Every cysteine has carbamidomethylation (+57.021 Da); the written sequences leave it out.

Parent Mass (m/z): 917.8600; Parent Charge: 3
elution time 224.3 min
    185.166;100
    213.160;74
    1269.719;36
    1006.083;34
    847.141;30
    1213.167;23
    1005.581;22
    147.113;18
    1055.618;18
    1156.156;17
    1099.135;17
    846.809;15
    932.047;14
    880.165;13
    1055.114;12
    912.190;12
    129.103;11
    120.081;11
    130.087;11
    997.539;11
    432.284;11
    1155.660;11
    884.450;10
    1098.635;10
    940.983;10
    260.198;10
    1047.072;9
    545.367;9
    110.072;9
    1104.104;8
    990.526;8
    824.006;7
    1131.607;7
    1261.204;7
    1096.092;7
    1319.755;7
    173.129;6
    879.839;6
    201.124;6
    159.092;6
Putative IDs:
1) IVLDNSVFSEHRNLQNLLILTAIK via the M+1 peak 0.90
PTMs: none
Order not fixed by the main ion series: I1-V2, S9-E10, H11-L17, T21-A22
Ions assigned: 147.113 -> y1; 260.198 -> y2; 432.284 -> y4; 545.367 -> y5; 824.006 -> y14^2+; 932.047 -> y16^2+; 1005.581 -> y17^2+; 1055.114 -> y18^2+; 1098.635 -> y19^2+; 1155.660 -> y20^2+; 1213.167 -> y21^2+; 1269.719 -> y22^2+; 846.809 -> y22^3+; 213.160 -> b2; 990.526 -> b17^2+; 1047.072 -> b18^2+; 129.103 -> y1-18; 130.087 -> y1-17; 1261.204 -> y22-17^2+; 185.166 -> a2; 110.072 -> H immonium; 120.081 -> F immonium; 847.141 -> y22^3+ isotope; 1006.083 -> y17^2+ isotope; 1055.618 -> y18^2+ isotope; 1099.135 -> y19^2+ isotope; 1156.156 -> y20^2+ isotope

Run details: The analysed material came from Homo sapiens. Sample conditions: material: cells; extract: HLA class I bound peptides (immunoprecipitation); fraction: SCX fraction 3. Fragmentation: HCD.